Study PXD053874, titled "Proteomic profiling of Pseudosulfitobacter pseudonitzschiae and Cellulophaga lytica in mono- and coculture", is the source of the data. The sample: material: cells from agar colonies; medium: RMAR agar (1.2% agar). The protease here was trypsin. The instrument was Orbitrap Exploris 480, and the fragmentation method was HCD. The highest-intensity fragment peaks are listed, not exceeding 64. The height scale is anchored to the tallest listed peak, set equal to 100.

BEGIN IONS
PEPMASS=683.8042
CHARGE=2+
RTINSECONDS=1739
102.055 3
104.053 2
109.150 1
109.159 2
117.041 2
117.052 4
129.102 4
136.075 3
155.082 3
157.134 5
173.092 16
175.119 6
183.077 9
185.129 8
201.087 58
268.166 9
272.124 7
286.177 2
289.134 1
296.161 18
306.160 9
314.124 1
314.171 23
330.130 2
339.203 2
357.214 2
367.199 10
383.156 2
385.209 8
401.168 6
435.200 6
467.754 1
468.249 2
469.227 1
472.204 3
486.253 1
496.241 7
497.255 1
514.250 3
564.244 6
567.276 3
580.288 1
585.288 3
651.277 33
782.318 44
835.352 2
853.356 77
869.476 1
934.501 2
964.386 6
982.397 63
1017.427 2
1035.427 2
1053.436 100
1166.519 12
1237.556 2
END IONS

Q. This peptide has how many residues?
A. Peptide length = 12 residues.

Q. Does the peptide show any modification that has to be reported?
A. None.

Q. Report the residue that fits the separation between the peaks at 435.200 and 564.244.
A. The spacing of 129.044 matches glutamate (E), whose residue mass is 129.043.

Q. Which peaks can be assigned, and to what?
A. 102.055 a1 | 104.053 M immonium | 157.134 AI-CO internal | 173.092 a2 | 175.119 y1 | 183.077 b2-H2O | 185.129 AI internal | 201.087 b2 | 272.124 AEA internal | 286.177 a3 | 289.134 y2-NH3 | 296.161 b3-H2O | 306.160 y2 | 314.171 b3 | 357.214 a4 | 367.199 b4-H2O | 385.209 b4 | 435.200 y3 | 486.253 a5 | 496.241 b5-H2O | 514.250 b5 | 564.244 y4 | 567.276 b6-H2O | 585.288 b6 | 651.277 y5 | 782.318 y6 | 835.352 y7-H2O | 853.356 y7 | 964.386 y8-H2O | 982.397 y8 | 1035.427 y9-H2O | 1053.436 y9 | 1166.519 y10 | 1237.556 y11

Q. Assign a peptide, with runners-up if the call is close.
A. EAIAEAMSEEMR (confidence 0.99)

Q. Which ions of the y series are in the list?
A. y1, y2, y3, y4, y5, y6, y7, y8, y9, y10 and y11.